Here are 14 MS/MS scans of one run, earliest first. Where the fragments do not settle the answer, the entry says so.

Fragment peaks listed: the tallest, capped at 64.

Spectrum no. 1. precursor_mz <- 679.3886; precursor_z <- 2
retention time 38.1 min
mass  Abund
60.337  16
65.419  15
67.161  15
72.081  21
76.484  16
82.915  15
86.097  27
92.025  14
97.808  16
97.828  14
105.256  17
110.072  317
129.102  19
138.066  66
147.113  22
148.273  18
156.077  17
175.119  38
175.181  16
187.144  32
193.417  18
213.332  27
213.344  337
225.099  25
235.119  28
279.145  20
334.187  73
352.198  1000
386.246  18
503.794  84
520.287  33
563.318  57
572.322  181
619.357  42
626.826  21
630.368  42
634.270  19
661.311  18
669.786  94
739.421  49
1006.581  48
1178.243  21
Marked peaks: 72.081 is immonium V | 86.097 is immonium L/I | 110.072 is immonium H | 175.119 is y1 | 187.144 is a2 | 235.119 is internal HP | 334.187 is b3-H2O | 352.198 is b3 | 503.794 is y10^2+ | 520.287 is b5 | 563.318 is y11-H2O^2+ | 572.322 is y11^2+ | 619.357 is b6 | 739.421 is y7 | 1006.581 is y10
Top candidate: TLHPAVHGGILSR, probability 90%

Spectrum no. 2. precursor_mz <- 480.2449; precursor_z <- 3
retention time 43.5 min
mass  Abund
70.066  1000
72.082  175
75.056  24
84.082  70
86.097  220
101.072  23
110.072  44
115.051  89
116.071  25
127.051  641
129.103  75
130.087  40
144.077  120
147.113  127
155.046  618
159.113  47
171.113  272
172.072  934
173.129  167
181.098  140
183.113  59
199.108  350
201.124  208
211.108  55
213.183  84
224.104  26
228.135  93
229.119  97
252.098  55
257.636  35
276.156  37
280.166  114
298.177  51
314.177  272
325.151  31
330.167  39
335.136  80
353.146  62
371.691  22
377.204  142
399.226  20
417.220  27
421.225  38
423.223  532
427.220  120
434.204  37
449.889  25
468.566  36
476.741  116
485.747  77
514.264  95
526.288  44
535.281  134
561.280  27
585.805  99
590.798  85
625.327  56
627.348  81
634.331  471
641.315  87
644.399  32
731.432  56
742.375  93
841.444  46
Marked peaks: 70.066 is immonium P | 72.082 is immonium V | 84.082 is immonium K-NH3 | 86.097 is immonium L/I | 110.072 is immonium H | 129.103 is y1-H2O | 130.087 is y1-NH3 | 144.077 is a2 | 147.113 is y1 | 155.046 is b2-NH3 | 171.113 is internal PT-CO | 172.072 is b2 | 173.129 is internal TV-CO | 181.098 is internal PT-H2O | 183.113 is internal TV-H2O | 199.108 is internal PT | 201.124 is internal TV | 211.108 is internal VE-H2O | 229.119 is internal VE | 252.098 is b3-NH3 | 257.636 is y4^2+ | 276.156 is y2 | 280.166 is internal PTV-H2O | 298.177 is internal PTV | 314.177 is y5^2+ | 330.167 is internal TVE | 353.146 is b4-NH3 | 371.691 is y6^2+ | 377.204 is y3 | 421.225 is y7^2+ | 423.223 is y11^3+ | 427.220 is internal PTVE | 476.741 is y8-H2O^2+ | 485.747 is y8^2+ | 514.264 is y4 | 526.288 is internal PTVEV | 535.281 is y9^2+ | 585.805 is y10^2+ | 625.327 is y11-H2O^2+ | 627.348 is y5 | 634.331 is y11^2+ | 641.315 is internal PTVEVD | 742.375 is y6 | 841.444 is y7
Top candidate: GNPTVEVDLHTEK, probability 99%

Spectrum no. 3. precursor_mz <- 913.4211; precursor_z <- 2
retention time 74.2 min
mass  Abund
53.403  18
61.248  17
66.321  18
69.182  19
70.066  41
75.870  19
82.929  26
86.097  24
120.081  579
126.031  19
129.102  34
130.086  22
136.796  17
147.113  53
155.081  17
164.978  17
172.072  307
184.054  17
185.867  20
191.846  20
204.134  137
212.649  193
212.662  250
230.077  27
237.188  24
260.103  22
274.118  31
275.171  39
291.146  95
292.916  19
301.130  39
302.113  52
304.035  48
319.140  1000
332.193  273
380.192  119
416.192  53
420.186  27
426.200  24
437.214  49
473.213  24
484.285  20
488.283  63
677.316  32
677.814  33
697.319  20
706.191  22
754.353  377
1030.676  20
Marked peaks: 70.066 is immonium P | 120.081 is immonium F | 129.102 is y1-H2O | 130.086 is y1-NH3 | 147.113 is y1 | 155.081 is internal PG | 172.072 is b2 | 204.134 is y2 | 275.171 is y3 | 291.146 is a3 | 301.130 is b3-H2O | 302.113 is b3-NH3 | 319.140 is b3 | 332.193 is y4 | 380.192 is internal PGPQ | 416.192 is b4 | 437.214 is internal PGPQG | 473.213 is b5 | 488.283 is y6 | 677.316 is y13^2+ | 677.814 is y13^2+ isotope | 697.319 is y14-NH3^2+ | 754.353 is y15^2+
Top candidate: NGFPGPQGPYYC[+57.0215]GVGAGK, probability 99%

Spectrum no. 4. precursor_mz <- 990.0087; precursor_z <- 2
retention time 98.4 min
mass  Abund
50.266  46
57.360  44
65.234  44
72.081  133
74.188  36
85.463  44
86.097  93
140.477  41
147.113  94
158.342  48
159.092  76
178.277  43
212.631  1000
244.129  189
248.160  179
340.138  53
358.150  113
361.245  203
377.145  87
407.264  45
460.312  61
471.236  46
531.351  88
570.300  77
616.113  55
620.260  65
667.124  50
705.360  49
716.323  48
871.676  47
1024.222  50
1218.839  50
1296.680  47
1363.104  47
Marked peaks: 72.081 is immonium V | 86.097 is immonium L/I | 147.113 is y1 | 244.129 is b3 | 248.160 is y2 | 361.245 is y3 | 377.145 is internal FND | 460.312 is y4 | 531.351 is y5 | 620.260 is b6 | 716.323 is b7-NH3
Top candidate: SGVFNDLGSGSNVDVAVITK, probability 90%

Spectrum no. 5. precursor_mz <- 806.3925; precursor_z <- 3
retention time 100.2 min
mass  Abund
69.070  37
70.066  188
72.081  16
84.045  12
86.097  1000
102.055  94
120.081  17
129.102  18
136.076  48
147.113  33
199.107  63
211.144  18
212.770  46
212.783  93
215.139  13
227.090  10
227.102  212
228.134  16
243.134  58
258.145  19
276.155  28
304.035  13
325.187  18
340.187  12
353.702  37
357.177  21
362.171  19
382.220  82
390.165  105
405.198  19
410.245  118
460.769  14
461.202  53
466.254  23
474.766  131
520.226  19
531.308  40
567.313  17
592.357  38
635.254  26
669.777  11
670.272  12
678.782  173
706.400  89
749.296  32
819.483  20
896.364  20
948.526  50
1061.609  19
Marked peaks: 70.066 is immonium P | 84.045 is immonium E-H2O | 86.097 is immonium L/I | 102.055 is immonium E | 120.081 is immonium F | 129.102 is y1-H2O | 136.076 is immonium Y | 147.113 is y1 | 199.107 is internal PE-CO | 211.144 is internal PL | 215.139 is internal LE-CO | 227.102 is internal PE | 228.134 is internal LN | 243.134 is internal LE | 258.145 is y2-H2O | 276.155 is y2 | 325.187 is internal PLN | 340.187 is internal EIP | 353.702 is b7^2+ | 357.177 is internal NLE | 382.220 is b4 | 390.165 is internal PEY | 405.198 is y3 | 410.245 is b8^2+ | 461.202 is internal PEYA | 466.254 is b9-NH3^2+ | 474.766 is b9^2+ | 520.226 is y4 | 531.308 is b10^2+ | 567.313 is internal PLNLE | 592.357 is b6 | 635.254 is y5 | 669.777 is y11-H2O^2+ | 670.272 is y11-NH3^2+ | 678.782 is y11^2+ | 706.400 is b7 | 749.296 is y6 | 819.483 is b8 | 896.364 is y7 | 948.526 is b9 | 1061.609 is b10
Top candidate: RGPAPLNLEIPEYAFNDDEEK, probability 99%

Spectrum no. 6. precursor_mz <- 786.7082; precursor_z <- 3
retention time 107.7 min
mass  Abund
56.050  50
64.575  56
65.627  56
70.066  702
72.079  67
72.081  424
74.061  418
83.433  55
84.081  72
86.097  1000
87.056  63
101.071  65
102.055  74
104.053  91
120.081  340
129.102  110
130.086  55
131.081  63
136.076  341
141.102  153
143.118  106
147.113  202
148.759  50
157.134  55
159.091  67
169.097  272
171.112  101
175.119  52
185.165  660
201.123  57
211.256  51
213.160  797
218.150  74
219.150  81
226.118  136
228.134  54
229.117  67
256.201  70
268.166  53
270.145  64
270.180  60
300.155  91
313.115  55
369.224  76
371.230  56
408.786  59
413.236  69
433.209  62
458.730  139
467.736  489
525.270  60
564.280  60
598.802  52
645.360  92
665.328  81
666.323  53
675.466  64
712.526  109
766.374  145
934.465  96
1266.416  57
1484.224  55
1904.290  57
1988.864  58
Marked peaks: 70.066 is immonium P | 72.081 is immonium V | 74.061 is y1^2+ | 84.081 is immonium K-NH3 | 86.097 is immonium L/I | 101.071 is immonium Q | 102.055 is immonium E | 104.053 is immonium M | 120.081 is immonium F | 129.102 is y1-H2O | 130.086 is y1-NH3 | 136.076 is immonium Y | 141.102 is internal PA-CO | 143.118 is internal GL-CO | 147.113 is y1 | 169.097 is internal PA | 171.112 is internal GL | 185.165 is a2 | 201.123 is y2-NH3 | 213.160 is b2 | 218.150 is y2 | 229.117 is internal VE | 270.145 is internal TPA | 270.180 is internal GLV | 433.209 is internal LFDG | 458.730 is y9-H2O^2+ | 467.736 is y9^2+ | 564.280 is y5 | 645.360 is b6 | 665.328 is y6 | 766.374 is y7 | 934.465 is y9
Top candidate: VLFDGLVEYDDGTPATTSQMAK, probability 90%

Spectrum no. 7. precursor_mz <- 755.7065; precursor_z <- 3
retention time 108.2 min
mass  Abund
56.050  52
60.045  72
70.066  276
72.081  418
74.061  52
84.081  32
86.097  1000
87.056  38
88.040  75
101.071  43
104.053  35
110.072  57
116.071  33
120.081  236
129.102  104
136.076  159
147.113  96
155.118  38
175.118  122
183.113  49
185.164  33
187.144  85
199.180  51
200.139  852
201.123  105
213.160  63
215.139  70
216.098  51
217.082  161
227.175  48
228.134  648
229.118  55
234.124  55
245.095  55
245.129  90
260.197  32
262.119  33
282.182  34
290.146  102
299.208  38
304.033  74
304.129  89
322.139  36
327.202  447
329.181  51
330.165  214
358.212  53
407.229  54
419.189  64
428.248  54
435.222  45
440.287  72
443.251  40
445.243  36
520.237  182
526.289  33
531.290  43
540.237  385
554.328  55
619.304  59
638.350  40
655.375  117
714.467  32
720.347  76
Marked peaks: 60.045 is immonium S | 70.066 is immonium P | 72.081 is immonium V | 74.061 is immonium T | 86.097 is immonium L/I | 87.056 is a1 | 88.040 is immonium D | 104.053 is immonium M | 120.081 is immonium F | 175.118 is y1 | 183.113 is internal LS-H2O | 185.164 is internal IV-CO | 200.139 is a2 | 201.123 is internal LS | 213.160 is internal IV | 216.098 is internal NT | 217.082 is internal DT | 228.134 is b2 | 245.095 is internal PM[+15.9949] | 245.129 is internal PF | 290.146 is y2 | 299.208 is a3 | 327.202 is b3 | 329.181 is internal LNT | 330.165 is internal VTE | 358.212 is internal PFL | 419.189 is y3 | 428.248 is internal VLNT | 435.222 is internal FLSS | 440.287 is b4 | 445.243 is internal PFLS | 520.237 is y4 | 540.237 is y9^2+ | 554.328 is b5 | 619.304 is y5 | 638.350 is b6-NH3 | 655.375 is b6 | 720.347 is y6
Top candidate: NIVLNTPFLSSPM[+15.9949]DTVTEDR, probability 99%

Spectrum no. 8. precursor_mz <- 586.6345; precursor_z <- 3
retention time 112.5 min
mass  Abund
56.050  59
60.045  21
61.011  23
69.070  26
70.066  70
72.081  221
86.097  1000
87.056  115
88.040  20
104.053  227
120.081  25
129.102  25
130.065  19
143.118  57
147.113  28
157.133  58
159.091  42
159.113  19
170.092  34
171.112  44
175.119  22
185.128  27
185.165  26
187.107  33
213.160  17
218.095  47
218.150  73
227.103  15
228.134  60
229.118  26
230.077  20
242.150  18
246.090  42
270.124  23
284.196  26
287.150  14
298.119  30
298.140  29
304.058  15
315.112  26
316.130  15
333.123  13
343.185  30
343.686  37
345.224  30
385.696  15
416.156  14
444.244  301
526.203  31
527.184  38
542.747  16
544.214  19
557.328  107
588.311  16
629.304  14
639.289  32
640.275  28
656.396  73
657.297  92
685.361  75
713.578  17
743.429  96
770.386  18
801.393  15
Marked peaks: 60.045 is immonium S | 70.066 is immonium P | 72.081 is immonium V | 86.097 is immonium L/I | 87.056 is immonium N | 88.040 is immonium D | 104.053 is immonium M | 129.102 is y1-H2O | 147.113 is y1 | 159.091 is immonium W | 159.113 is internal SV-CO | 185.165 is internal VI-CO | 187.107 is internal SV | 213.160 is internal VI | 218.095 is internal NM-CO | 218.150 is y2 | 227.103 is internal PE | 228.134 is internal IN | 229.118 is internal DI | 230.077 is internal GGD | 246.090 is internal NM | 287.150 is a2 | 298.119 is b2-NH3 | 298.140 is internal PEA | 315.112 is internal NMS-H2O | 333.123 is internal NMS | 416.156 is internal WGGD | 444.244 is y4 | 526.203 is b5-H2O | 527.184 is b5-NH3 | 544.214 is b5 | 557.328 is y5 | 629.304 is a6 | 639.289 is b6-H2O | 640.275 is b6-NH3 | 656.396 is y6 | 657.297 is b6 | 743.429 is y7 | 770.386 is b7
Top candidate: QWGGDIINMSVIPEAK, probability 99%
Further peaks fit a co-eluting peptide: GLIWEGSVLDPNEGIR/3 at m/z 585.64, with 171.112 is b2 | 175.119 is y1 | 284.196 is b3 | 345.224 is y3 | 588.311 is y5 | 685.361 is y6

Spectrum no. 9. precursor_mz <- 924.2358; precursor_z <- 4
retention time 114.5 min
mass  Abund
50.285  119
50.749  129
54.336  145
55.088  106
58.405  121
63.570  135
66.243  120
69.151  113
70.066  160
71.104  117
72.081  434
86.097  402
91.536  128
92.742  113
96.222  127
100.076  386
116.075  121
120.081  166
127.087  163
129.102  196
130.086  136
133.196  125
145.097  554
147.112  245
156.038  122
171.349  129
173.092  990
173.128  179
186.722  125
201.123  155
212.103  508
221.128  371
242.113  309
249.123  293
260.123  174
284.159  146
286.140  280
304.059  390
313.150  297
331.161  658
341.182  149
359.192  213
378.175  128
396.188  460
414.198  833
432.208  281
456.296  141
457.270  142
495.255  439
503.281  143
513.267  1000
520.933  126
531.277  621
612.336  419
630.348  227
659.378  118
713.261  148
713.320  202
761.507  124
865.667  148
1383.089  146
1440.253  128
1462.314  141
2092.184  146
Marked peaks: 70.066 is immonium P | 72.081 is immonium V | 86.097 is immonium L/I | 120.081 is immonium F | 129.102 is y1-H2O | 130.086 is y1-NH3 | 145.097 is a2 | 147.112 is y1 | 173.092 is b2 | 173.128 is internal TV-CO | 201.123 is internal TV | 212.103 is b3-H2O | 221.128 is internal FT-CO | 242.113 is internal TGT-H2O | 249.123 is internal FT | 260.123 is internal TGT | 286.140 is internal VAD | 313.150 is b4-H2O | 331.161 is b4 | 359.192 is internal GTTV | 414.198 is b5-H2O | 432.208 is b5 | 456.296 is y9^2+ | 503.281 is a6 | 513.267 is b6-H2O | 531.277 is b6 | 612.336 is b7-H2O | 630.348 is b7
Top candidate: ATGTTVVADTGDFTSIDKFKPQDATTNPSLILAAVK, probability 60%

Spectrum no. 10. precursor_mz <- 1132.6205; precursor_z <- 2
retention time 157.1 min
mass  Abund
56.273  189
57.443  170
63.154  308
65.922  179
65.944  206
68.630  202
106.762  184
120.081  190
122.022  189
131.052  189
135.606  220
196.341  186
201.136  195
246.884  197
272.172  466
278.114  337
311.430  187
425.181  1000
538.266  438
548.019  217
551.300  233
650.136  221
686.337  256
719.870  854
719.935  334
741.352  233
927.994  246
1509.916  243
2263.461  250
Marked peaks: 120.081 is immonium F | 272.172 is y2 | 278.114 is b2 | 425.181 is b3 | 538.266 is b4
Top candidate: NYFLFTPLLPSVTVGTLEPR, probability 60%

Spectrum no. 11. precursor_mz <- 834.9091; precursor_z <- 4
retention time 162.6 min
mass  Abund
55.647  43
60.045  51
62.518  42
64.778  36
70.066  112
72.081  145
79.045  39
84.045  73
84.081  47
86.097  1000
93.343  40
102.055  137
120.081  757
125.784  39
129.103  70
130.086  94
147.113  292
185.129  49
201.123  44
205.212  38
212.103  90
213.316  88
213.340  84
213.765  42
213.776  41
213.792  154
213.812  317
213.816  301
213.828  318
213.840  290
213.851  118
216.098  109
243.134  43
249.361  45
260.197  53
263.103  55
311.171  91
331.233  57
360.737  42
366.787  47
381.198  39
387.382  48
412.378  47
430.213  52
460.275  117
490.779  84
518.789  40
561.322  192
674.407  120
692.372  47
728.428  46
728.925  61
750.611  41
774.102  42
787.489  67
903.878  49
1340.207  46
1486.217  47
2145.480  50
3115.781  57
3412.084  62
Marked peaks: 60.045 is immonium S | 70.066 is immonium P | 72.081 is immonium V | 84.045 is immonium E-H2O | 84.081 is immonium K-NH3 | 86.097 is immonium L/I | 102.055 is immonium E | 120.081 is immonium F | 129.103 is y1-H2O | 130.086 is y1-NH3 | 147.113 is y1 | 185.129 is internal AI | 201.123 is internal SL | 212.103 is internal PN | 216.098 is internal SGA | 243.134 is internal LE | 260.197 is y2 | 311.171 is internal PNV | 331.233 is y3 | 460.275 is y4 | 561.322 is y5 | 674.407 is y6 | 787.489 is y7
Top candidate: YGIDAANVGDEGGFAPNVSGAEESLELLTEAIK, probability 60%

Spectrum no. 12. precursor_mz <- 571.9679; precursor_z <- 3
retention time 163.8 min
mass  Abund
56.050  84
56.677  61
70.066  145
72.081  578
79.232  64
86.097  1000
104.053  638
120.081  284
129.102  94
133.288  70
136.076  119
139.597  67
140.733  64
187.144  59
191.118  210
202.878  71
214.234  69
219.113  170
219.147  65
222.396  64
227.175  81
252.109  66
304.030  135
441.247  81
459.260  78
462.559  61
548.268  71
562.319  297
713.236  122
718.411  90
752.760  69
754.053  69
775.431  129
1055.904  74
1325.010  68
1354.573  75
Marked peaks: 72.081 is immonium V | 86.097 is immonium L/I | 104.053 is immonium M | 120.081 is immonium F | 129.102 is y1-H2O | 191.118 is a2 | 219.113 is b2 | 548.268 is b5 | 562.319 is y6 | 718.411 is y8 | 775.431 is y9
Top candidate: AFLTDFLMGGVSAAVSK, probability 90%

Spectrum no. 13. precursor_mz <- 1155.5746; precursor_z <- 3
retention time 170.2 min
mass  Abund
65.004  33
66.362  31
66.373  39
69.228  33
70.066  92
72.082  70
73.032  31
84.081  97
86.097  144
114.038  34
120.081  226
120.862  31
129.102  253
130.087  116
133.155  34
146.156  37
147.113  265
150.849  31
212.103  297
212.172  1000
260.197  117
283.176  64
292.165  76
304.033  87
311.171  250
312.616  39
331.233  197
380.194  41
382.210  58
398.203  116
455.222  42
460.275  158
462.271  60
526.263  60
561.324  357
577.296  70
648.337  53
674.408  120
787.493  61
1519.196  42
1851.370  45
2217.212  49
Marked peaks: 70.066 is immonium P | 72.082 is immonium V | 84.081 is immonium K-NH3 | 86.097 is immonium L/I | 120.081 is immonium F | 129.102 is y1-H2O | 130.087 is y1-NH3 | 147.113 is y1 | 212.103 is internal PN | 260.197 is y2 | 292.165 is b2 | 311.171 is internal PNV | 331.233 is y3 | 382.210 is internal APNV | 398.203 is internal PNVS | 455.222 is internal PNVSG | 460.275 is y4 | 462.271 is b4 | 526.263 is internal PNVSGA | 561.324 is y5 | 577.296 is b5 | 648.337 is b6 | 674.408 is y6 | 787.493 is y7
Top candidate: KYGIDAANVGDEGGFAPNVSGAEESLELLTEAIK, probability 90%

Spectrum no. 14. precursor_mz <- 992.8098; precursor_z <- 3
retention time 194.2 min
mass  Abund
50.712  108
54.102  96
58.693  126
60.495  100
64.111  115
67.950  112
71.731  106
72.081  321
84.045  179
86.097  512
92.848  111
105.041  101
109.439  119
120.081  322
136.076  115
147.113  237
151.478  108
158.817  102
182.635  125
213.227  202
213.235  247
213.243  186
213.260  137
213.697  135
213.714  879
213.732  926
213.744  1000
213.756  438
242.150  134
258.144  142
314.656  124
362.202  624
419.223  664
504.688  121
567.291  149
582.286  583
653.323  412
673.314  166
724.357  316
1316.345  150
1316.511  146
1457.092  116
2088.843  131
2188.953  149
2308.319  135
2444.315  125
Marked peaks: 72.081 is immonium V | 84.045 is immonium E-H2O | 86.097 is immonium L/I | 120.081 is immonium F | 136.076 is immonium Y | 147.113 is y1 | 258.144 is y2-NH3 | 362.202 is y3 | 419.223 is y4 | 582.286 is y5 | 653.323 is y6 | 673.314 is b8 | 724.357 is y7
Top candidate: DGAGSATLSMAQAGAEFAEFVLQAAYGSQK, probability 60%

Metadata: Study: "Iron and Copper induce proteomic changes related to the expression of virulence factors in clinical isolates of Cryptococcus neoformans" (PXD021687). The material is from Cryptococcus neoformans VNI. Recorded for this sample: strain: clinical isolate 2807 (VNI); material: cytoplasmic protein extract of yeast cells; medium: minimal medium. Proteins were cut into peptides with trypsin. Spectrometer: Q Exactive HF.